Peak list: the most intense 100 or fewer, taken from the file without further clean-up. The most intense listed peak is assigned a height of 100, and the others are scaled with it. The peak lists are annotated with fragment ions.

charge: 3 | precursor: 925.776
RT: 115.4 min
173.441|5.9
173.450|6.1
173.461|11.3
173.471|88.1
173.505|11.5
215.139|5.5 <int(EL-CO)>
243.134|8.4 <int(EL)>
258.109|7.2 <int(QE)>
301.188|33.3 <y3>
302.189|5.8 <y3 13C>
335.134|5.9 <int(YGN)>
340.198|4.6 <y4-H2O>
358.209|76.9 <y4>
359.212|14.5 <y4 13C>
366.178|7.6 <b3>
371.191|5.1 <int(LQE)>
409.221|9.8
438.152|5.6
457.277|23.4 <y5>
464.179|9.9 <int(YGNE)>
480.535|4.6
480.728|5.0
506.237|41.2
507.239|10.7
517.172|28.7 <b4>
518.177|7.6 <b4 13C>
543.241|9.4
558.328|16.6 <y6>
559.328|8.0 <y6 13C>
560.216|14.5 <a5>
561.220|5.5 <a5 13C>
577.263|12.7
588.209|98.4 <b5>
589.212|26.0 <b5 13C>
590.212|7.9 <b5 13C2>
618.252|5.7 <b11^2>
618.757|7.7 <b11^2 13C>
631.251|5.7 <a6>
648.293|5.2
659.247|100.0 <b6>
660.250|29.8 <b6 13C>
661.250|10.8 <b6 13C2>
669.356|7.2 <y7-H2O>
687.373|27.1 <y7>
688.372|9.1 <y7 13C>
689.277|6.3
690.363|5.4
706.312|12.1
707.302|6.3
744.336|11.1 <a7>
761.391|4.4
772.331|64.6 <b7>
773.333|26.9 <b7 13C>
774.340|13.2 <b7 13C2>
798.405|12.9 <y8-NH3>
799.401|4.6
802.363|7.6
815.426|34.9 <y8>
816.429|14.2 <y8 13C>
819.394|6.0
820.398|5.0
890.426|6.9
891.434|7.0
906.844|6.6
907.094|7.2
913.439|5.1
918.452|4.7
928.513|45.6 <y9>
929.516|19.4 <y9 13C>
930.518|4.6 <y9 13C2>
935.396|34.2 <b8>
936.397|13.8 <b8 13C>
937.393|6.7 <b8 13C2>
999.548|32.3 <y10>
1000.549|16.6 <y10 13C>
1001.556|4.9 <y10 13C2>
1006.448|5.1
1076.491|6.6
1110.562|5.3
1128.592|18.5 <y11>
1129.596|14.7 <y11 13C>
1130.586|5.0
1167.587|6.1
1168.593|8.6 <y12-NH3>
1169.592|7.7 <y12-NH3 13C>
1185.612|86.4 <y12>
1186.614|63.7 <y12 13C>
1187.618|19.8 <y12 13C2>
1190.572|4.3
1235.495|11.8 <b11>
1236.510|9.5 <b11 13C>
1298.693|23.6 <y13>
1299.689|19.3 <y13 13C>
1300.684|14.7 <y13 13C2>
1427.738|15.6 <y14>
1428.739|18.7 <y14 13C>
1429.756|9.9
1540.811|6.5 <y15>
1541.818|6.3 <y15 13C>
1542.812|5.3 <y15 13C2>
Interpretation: HIDC(+47.98)AAIYGNELEIGEALQETVGPGK
ID confidence: 0.90
PTMs: trioxidation on C4; Elemental formula: C118H187N31O44S; Calculated mass: 2774.3069 Da; Explained intensity: 79%; Measured neutral mass: 2774.306 Da; Order not fixed by the main ion series: H1-D3, G9-E11, P24-K26

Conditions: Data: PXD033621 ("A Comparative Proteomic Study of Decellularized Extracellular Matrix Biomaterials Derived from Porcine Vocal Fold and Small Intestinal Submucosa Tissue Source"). Sample species: Sus scrofa. The sample: material: small intestinal submucosa; treatment: decellularized (commercial). The sample was digested using trypsin. MS used: Orbitrap Fusion.